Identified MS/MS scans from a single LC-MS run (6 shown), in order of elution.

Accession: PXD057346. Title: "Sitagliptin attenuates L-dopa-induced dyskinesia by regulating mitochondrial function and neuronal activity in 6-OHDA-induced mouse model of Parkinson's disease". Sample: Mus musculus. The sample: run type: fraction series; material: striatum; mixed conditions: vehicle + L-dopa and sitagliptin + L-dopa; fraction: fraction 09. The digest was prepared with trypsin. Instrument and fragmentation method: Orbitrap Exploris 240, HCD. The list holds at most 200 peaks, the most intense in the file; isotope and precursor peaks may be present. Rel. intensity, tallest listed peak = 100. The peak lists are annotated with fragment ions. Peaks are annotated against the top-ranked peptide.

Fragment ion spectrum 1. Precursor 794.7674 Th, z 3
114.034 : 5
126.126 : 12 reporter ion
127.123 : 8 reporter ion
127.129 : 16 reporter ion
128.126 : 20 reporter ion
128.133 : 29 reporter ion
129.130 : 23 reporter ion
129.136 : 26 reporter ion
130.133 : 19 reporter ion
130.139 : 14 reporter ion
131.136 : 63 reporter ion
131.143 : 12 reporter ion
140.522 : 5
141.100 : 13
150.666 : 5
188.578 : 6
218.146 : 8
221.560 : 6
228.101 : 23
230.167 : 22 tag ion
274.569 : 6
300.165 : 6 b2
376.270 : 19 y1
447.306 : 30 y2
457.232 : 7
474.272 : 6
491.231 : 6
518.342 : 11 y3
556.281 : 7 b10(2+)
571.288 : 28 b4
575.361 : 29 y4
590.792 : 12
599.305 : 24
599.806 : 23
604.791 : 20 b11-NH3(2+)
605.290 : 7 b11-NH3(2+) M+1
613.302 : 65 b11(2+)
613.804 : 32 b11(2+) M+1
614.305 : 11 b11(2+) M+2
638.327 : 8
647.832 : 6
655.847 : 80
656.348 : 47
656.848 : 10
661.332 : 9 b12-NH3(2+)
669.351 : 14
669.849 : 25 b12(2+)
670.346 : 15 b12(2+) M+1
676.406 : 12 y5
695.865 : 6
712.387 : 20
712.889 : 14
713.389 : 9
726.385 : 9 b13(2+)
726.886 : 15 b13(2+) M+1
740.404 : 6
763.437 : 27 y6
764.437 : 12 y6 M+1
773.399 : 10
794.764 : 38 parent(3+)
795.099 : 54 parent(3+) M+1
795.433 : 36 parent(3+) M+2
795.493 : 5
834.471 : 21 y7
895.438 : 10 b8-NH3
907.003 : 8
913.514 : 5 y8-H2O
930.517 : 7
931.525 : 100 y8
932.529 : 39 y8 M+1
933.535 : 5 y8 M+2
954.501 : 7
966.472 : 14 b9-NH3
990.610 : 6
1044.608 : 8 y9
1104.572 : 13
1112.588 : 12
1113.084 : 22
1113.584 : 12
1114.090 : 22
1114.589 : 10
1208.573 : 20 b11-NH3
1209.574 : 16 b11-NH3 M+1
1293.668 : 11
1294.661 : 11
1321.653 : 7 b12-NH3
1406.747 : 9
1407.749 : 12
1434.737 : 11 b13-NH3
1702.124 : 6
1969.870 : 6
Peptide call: LWRDGRGAAQNIIPASTGAAK[TMT6plex] (almost certain, 99%)
Bonds covered: 13 of 20

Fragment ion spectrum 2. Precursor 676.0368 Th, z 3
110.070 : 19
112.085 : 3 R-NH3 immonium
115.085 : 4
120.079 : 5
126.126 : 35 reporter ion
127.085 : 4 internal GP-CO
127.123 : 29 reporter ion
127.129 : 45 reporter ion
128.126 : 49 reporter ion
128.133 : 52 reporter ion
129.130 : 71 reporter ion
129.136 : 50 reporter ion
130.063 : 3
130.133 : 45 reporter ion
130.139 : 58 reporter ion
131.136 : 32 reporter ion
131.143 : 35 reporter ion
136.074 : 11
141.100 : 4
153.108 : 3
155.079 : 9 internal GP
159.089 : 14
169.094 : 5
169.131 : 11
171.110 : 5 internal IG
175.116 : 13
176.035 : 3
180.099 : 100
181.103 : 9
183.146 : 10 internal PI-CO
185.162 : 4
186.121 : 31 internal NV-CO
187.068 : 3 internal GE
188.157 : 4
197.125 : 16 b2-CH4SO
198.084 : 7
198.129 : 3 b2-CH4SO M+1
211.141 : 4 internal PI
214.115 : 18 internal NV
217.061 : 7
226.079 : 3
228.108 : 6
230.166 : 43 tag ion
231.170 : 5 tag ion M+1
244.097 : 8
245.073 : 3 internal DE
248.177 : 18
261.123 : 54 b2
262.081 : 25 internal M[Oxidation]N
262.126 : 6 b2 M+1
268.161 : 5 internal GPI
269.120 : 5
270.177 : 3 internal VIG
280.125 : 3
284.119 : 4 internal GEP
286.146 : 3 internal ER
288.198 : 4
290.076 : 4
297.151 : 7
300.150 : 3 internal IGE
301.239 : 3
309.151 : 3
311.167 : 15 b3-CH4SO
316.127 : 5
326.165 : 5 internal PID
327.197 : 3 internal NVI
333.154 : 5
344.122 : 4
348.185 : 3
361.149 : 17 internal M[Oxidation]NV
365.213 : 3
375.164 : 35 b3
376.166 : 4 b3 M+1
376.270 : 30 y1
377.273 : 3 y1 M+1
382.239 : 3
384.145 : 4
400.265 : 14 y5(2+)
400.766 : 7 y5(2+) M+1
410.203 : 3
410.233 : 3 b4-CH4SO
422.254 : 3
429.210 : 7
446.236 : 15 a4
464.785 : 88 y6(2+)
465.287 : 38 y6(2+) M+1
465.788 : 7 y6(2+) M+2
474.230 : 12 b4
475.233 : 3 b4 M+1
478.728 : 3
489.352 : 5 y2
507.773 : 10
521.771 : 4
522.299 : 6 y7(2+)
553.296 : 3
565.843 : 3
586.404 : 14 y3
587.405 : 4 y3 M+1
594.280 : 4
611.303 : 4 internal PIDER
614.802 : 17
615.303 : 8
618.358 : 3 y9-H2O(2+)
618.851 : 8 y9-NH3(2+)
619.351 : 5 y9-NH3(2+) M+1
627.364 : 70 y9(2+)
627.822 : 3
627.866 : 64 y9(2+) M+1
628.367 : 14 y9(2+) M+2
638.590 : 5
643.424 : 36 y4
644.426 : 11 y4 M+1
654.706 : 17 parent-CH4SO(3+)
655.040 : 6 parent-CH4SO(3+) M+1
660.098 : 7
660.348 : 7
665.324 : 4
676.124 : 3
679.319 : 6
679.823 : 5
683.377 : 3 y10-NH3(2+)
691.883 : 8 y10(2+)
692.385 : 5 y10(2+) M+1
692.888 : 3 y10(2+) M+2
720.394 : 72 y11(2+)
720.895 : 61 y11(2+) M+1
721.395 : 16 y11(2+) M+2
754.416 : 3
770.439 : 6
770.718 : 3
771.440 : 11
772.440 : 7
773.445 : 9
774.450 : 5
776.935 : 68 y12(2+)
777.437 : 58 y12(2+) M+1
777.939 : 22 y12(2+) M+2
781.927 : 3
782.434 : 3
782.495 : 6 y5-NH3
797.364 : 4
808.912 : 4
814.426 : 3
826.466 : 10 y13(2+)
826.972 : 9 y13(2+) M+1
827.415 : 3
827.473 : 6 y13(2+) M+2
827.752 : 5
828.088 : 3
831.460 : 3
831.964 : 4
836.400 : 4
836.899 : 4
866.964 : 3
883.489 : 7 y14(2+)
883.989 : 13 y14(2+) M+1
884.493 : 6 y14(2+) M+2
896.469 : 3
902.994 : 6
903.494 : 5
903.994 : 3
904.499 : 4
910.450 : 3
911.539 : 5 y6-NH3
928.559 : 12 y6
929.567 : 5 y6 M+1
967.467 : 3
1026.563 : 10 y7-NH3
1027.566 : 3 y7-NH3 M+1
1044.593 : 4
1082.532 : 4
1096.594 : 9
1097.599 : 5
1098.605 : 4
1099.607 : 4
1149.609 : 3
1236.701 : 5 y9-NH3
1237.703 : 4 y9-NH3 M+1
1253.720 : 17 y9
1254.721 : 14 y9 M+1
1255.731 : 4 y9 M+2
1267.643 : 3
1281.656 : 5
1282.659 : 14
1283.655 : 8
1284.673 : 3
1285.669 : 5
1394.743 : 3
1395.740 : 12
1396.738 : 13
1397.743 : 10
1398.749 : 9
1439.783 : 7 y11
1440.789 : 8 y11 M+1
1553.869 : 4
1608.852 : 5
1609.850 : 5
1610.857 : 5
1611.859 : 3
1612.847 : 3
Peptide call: IM[Oxidation]NVIGEPIDERGPIK[TMT6plex] (almost certain, 99%)
Bonds covered: 13 of 15

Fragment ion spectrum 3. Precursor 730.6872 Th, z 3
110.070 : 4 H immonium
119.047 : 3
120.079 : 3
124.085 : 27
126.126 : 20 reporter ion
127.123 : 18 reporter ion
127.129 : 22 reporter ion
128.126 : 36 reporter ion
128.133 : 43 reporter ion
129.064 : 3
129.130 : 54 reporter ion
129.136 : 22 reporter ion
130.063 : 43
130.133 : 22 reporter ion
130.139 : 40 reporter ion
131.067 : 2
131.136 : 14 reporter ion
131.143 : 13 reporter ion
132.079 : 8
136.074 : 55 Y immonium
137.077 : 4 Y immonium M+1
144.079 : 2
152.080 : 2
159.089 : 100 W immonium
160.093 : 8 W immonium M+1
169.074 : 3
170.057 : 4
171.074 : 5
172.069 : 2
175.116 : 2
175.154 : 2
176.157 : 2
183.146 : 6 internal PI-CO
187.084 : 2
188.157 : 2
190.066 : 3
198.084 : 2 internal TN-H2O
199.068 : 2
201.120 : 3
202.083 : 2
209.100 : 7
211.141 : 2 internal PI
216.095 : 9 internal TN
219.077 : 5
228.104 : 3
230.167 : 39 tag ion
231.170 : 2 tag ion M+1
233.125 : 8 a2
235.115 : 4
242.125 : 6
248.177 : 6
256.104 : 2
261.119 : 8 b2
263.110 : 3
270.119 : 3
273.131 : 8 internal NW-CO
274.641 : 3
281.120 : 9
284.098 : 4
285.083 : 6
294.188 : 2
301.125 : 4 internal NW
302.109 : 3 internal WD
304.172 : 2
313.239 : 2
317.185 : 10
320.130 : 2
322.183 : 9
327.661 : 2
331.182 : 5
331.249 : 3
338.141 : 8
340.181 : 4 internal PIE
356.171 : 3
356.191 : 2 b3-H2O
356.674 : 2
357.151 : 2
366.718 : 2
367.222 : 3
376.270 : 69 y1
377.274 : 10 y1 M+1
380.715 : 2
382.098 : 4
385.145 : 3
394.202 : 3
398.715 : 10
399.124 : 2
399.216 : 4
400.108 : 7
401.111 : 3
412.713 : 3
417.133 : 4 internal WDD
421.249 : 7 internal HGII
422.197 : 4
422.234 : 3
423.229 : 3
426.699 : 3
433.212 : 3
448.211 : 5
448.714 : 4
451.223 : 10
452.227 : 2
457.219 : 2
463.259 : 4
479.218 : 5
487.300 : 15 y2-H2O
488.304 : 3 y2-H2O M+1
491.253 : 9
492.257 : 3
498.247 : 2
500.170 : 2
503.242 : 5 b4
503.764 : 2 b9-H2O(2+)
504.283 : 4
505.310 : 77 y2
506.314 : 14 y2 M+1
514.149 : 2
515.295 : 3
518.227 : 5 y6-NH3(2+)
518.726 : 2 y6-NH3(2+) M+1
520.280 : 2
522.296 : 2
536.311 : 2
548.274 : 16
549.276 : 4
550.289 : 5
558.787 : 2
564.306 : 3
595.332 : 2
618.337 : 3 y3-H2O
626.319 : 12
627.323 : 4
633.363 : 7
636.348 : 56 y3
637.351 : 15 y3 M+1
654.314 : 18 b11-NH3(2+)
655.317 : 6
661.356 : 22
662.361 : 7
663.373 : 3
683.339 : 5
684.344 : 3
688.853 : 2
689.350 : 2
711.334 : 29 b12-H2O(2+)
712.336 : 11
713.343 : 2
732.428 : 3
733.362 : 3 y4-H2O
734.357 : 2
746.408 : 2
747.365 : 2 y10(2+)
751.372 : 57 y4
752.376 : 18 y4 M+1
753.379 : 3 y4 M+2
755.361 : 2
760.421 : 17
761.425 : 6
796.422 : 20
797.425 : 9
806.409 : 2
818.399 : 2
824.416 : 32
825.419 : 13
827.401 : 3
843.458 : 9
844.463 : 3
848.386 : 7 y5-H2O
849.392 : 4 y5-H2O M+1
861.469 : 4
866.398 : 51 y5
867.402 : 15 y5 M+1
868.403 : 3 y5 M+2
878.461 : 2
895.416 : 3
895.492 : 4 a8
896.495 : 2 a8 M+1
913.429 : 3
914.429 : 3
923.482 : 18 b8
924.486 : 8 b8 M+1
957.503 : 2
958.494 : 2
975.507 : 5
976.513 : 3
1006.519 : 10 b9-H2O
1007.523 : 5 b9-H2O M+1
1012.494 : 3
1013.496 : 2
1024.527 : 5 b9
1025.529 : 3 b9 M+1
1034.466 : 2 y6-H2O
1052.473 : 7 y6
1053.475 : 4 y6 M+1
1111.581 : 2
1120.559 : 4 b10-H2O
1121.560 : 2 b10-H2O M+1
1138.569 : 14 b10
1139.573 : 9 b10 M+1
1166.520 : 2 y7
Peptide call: YPIEHGIITNWDDMEK[TMT6plex] (almost certain, 99%)
Bonds covered: 11 of 15

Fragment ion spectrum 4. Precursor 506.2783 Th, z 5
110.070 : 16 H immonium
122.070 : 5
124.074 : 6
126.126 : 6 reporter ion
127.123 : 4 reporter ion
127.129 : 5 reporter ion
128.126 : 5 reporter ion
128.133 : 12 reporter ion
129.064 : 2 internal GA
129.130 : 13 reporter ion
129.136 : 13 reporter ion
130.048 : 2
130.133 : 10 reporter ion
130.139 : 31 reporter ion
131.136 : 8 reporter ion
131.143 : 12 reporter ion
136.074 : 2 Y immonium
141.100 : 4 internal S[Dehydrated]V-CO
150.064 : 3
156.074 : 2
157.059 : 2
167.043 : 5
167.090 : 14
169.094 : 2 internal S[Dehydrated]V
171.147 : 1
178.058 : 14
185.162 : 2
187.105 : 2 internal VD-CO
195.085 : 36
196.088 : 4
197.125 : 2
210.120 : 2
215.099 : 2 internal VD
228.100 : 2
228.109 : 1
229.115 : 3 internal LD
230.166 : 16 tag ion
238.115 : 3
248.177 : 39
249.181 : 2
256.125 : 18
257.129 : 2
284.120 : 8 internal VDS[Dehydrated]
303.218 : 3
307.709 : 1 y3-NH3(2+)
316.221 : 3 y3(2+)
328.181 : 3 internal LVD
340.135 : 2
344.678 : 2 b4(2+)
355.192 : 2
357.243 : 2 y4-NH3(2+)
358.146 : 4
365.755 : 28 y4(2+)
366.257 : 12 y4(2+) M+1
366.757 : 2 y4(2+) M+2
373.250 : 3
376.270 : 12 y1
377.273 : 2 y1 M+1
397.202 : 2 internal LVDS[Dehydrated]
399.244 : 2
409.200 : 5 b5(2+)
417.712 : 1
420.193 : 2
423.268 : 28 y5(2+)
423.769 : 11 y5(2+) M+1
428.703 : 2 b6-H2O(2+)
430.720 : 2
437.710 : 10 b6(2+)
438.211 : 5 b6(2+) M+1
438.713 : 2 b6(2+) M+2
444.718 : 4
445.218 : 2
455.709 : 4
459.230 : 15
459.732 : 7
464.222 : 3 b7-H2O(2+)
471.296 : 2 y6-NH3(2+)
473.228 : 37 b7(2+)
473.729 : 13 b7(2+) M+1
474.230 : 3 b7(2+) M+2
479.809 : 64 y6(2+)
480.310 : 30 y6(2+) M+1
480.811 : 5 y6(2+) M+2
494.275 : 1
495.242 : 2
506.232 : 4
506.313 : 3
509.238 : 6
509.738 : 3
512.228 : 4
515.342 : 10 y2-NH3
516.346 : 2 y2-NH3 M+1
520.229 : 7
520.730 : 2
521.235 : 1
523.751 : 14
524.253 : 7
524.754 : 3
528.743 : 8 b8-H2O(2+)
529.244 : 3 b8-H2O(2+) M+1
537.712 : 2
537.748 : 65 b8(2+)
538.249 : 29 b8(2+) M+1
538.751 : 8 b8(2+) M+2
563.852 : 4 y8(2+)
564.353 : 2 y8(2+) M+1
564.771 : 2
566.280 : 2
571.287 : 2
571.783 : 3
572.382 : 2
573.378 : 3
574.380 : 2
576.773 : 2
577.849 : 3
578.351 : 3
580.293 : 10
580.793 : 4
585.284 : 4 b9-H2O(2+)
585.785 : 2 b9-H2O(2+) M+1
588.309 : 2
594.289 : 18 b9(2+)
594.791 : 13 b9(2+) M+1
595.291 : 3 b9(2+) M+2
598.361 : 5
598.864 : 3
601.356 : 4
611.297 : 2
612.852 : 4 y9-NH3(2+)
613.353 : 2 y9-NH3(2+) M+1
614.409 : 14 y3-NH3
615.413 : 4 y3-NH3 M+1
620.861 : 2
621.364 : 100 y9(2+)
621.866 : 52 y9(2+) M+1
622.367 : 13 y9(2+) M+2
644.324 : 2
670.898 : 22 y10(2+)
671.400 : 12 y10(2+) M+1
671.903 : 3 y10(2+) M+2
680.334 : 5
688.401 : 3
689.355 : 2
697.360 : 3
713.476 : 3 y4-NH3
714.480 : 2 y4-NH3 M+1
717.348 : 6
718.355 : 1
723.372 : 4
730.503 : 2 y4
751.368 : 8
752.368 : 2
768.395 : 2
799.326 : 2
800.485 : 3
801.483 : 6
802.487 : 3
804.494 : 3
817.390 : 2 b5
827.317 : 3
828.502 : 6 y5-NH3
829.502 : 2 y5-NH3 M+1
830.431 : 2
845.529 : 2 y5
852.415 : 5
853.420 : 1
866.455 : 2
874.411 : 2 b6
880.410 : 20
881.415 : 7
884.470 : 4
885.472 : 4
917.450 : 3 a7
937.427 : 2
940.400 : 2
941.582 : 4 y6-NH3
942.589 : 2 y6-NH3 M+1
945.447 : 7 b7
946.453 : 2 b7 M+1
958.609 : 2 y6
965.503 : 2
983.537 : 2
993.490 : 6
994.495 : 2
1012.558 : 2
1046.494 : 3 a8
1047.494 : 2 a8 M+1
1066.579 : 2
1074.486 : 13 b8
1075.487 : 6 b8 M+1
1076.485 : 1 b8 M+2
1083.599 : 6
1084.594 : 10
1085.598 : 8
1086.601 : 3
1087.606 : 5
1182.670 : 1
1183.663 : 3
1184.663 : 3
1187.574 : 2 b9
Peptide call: [TMT6plex]-GHYTEGAELVDS[Dehydrated]VLDVVRK[TMT6plex] (highly likely, 85%)
Bonds covered: 13 of 18

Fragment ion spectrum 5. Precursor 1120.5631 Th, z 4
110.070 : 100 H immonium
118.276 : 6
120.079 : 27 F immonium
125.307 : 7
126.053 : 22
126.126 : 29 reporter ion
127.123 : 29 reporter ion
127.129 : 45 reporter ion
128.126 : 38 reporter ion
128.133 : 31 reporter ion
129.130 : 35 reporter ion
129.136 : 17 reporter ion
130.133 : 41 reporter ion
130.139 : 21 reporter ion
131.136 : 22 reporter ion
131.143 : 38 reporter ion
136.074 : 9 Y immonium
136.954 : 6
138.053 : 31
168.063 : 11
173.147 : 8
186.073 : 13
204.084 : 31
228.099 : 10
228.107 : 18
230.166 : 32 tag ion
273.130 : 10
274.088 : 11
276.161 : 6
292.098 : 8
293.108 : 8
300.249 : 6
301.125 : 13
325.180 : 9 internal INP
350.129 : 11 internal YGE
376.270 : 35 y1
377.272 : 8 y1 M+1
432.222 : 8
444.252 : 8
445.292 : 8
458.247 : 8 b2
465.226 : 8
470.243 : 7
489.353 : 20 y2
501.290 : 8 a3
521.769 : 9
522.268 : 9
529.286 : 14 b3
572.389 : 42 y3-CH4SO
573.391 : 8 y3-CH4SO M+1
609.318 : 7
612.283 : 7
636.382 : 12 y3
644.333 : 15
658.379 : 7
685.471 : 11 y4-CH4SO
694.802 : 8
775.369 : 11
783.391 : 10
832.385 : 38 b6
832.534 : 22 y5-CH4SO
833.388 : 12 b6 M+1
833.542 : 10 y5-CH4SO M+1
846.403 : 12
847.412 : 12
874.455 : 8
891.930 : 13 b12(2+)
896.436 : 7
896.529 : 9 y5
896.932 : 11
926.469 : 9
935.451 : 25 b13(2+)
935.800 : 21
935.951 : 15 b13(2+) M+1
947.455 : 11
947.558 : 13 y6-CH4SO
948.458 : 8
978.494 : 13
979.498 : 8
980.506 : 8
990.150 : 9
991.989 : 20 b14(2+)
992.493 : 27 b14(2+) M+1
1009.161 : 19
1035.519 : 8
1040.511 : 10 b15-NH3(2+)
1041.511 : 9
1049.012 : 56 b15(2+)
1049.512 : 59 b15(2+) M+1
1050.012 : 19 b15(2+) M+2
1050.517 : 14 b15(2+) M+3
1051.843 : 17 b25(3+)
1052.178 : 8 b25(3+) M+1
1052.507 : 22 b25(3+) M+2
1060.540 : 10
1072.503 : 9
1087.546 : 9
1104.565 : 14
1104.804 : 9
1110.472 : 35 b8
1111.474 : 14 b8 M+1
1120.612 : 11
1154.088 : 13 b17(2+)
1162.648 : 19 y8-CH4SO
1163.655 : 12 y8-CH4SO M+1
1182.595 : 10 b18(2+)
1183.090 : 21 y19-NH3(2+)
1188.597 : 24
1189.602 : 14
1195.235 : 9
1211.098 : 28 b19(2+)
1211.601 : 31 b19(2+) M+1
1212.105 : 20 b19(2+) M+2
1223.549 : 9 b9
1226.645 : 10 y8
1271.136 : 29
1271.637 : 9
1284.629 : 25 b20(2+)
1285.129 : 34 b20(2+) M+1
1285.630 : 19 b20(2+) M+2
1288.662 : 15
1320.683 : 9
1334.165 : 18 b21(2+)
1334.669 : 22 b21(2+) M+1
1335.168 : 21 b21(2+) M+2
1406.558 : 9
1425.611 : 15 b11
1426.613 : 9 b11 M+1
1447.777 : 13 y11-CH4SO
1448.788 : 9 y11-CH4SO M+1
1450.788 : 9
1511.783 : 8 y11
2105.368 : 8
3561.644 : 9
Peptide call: [TMT6plex]-NNASTDYDLSDK[TMT6plex]SINPLGGFVHYGEVTNDFIM[Oxidation]LK[TMT6plex] as its M+1 isotope (almost certain, 99%)
Bonds covered: 22 of 33

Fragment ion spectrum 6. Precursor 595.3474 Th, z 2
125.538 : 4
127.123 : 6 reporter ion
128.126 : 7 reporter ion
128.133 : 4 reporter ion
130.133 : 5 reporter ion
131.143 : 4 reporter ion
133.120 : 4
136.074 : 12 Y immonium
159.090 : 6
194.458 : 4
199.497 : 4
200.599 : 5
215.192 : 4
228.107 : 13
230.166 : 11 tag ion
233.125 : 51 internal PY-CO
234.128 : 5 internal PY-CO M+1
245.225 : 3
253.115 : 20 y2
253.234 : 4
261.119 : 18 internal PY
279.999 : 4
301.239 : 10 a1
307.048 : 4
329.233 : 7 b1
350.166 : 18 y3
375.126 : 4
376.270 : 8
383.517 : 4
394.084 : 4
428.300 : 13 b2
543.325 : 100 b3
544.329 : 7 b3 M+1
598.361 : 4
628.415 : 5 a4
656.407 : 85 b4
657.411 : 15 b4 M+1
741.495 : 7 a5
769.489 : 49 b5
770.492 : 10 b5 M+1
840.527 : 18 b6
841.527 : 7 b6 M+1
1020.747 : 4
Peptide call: [TMT6plex]-VVDLLAPYA (almost certain, 99%)
Bonds covered: 7 of 8